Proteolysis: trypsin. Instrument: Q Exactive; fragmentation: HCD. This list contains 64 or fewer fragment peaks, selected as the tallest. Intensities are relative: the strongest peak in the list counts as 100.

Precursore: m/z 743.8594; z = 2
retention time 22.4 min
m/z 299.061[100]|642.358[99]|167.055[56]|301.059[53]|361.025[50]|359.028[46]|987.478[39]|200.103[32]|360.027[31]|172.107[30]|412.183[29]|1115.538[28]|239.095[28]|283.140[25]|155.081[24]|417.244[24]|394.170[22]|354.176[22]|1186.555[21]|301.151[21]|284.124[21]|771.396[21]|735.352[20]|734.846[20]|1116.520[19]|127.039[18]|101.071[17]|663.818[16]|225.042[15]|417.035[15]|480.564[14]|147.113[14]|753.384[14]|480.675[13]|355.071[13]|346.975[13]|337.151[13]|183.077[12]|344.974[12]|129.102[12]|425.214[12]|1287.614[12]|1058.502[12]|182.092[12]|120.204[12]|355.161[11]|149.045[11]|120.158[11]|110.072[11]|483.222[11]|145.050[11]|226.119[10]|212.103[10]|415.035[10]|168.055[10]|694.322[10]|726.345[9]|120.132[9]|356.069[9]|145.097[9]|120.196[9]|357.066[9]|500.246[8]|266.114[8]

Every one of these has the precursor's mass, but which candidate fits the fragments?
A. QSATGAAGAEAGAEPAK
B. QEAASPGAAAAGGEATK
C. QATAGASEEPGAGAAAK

C (QATAGASEEPGAGAAAK). Matching b and y ions: 1 for A, 1 for B and 12 for C.

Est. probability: 99%
Assigned peaks:
101.07  a1
129.10  y1-H2O
147.11  y1
155.08  int(PG)
172.11  a2
182.09  b2-H2O
183.08  b2-NH3
200.10  b2
226.12  int(PGA)
283.14  b3-H2O
284.12  b3-NH3
301.15  b3
354.18  b4-H2O
355.16  b4-NH3
412.18  b5-NH3
417.24  y5
425.21  int(PGAGAA)
483.22  b6-NH3
500.25  b6
642.36  y8
734.85  precursor-H2O++
735.35  precursor-NH3++
753.38  y9-H2O
771.40  y9
987.48  y11
1058.50  y12
1115.54  y13
1186.56  y14
1287.61  y15